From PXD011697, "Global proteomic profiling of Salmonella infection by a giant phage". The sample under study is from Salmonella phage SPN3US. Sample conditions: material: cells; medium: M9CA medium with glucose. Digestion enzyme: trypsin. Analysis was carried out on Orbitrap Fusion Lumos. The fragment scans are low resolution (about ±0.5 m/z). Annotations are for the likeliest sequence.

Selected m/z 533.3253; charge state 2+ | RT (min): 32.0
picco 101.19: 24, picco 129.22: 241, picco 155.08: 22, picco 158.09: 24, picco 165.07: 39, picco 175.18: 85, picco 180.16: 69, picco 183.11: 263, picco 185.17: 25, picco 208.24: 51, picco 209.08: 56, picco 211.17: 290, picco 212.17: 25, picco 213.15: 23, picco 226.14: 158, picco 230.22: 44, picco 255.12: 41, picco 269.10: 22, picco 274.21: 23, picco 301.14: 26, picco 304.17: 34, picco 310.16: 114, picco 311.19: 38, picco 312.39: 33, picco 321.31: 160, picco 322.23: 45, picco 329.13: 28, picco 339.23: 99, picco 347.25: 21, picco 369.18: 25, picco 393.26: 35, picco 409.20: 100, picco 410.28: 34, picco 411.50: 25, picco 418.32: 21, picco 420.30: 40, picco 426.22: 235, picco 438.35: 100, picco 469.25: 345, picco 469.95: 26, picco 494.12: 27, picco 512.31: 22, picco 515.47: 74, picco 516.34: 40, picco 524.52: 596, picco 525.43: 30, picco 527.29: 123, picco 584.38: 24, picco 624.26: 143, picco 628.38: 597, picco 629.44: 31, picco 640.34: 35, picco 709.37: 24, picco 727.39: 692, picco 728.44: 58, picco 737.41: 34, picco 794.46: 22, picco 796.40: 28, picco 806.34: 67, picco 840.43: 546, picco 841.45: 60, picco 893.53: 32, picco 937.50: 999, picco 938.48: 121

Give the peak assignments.
175.18 -> y1+, 329.13 -> y3+, 426.22 -> y4+, 527.29 -> y5+, 628.38 -> y6+, 727.39 -> y7+, 840.43 -> y8+, 937.50 -> y9+, 469.25 -> y9++, 226.14 -> b2+, 339.23 -> b3+, 438.35 -> b4+, 640.34 -> b6+, 737.41 -> b7+, 794.46 -> b8+, 158.09 -> y1-NH3+, 409.20 -> y4-NH3+, 208.24 -> b2-H2O+, 209.08 -> b2-NH3+, 321.31 -> b3-H2O+, 420.30 -> b4-H2O+, 101.19 -> a1+, 524.52 -> p-H2O++, 629.44 -> y6+ 13C, 728.44 -> y7+ 13C, 841.45 -> y8+ 13C, 938.48 -> y9+ 13C

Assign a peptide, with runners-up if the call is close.
KPLVTTPGPR (high, 99%)